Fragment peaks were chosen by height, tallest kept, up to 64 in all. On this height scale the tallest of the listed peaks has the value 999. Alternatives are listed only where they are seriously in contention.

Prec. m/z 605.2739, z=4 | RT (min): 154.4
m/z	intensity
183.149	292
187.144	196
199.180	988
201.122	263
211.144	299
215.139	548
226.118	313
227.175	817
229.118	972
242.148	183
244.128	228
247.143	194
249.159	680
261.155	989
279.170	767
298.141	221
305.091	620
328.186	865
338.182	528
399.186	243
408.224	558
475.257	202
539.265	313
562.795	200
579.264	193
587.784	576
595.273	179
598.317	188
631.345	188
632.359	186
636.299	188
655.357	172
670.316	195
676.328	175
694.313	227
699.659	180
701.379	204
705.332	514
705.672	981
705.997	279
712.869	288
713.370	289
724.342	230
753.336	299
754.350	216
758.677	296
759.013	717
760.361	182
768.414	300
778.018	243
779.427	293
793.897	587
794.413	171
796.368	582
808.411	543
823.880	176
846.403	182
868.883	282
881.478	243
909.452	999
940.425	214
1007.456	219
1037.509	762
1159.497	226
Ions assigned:
261.155	y2
408.224	y3
539.265	y4
796.368	y6
909.452	y7
1037.509	y8
587.784	y9++
808.411	y13++
676.328	y16+++
705.332	y17+++
758.677	y18+++
305.091	b3
940.425	b16++
244.128	y2-NH3
579.264	y9-NH3++
705.672	y17+++ isotope
759.013	y18+++ isotope
Leading candidate: SGC[+57.0215]SNC[+57.0215]HNTILHQLQEMFNK [firm]
Chemical formula: C99H156N32O33S3
Monoisotopic mass: 2417.0675 Da
Cleavages seen: 11 of 19
Protein's organism: Homo sapiens
Measured neutral mass: 2417.066 Da
Order not shown by the fragments: S1-G2, N5-H7, N8-L11, Q15-E16, N19-K20

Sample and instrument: The sample material stems from Homo sapiens. Experimental condition: strain: K562; treatment: none (nuclear proteome); extract: nuclear extract, FASP digest; method: label-free, SAX fractionation; fraction: SAX pH 5. For these spectra the fragmentation method was HCD.